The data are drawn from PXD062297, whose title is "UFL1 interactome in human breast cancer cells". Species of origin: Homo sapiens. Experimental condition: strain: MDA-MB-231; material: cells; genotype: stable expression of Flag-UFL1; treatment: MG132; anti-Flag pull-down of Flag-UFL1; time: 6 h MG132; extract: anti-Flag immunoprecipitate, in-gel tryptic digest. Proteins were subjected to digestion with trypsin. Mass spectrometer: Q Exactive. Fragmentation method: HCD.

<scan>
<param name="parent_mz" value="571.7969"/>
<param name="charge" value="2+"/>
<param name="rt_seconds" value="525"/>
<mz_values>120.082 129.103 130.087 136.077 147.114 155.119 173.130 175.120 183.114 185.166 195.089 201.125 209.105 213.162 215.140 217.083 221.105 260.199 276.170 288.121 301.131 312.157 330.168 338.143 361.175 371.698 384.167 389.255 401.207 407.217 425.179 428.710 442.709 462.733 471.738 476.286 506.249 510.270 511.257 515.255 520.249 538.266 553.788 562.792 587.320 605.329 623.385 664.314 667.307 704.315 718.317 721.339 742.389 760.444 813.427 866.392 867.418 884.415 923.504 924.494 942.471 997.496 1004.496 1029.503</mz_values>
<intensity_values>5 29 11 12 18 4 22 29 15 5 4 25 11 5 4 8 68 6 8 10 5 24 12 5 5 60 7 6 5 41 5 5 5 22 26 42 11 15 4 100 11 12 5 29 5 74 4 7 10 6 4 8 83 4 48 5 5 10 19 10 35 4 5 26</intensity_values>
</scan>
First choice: LSEAHESLTR (high, 99%)
PTMs: none | Calculated mass: 1141.5728 Da | Intensity explained: 73% | Bonds covered: 9 of 9 | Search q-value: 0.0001 | Protein match: Angiomotin-like protein 2 (AMOTL2, Q9Y2J4) | Location: 355-364
Ions assigned:
173.130  a2
175.120  y1
183.114  b2-18
201.125  b2
209.105  internal AH
215.140  internal LT
217.083  internal SE
276.170  y2
288.121  internal SEA
312.157  b3-18
330.168  b3
371.698  y6^2
389.255  y3
401.207  b4
407.217  y7^2
425.179  internal SEAH
462.733  y8-18^2
471.738  y8^2
476.286  y4
506.249  y9-18^2
510.270  a5
515.255  y9^2
538.266  b5
562.792  prec-18^2
587.320  y5-18
605.329  y5
667.307  b6
742.389  y6
813.427  y7
942.471  y8
1029.503  y9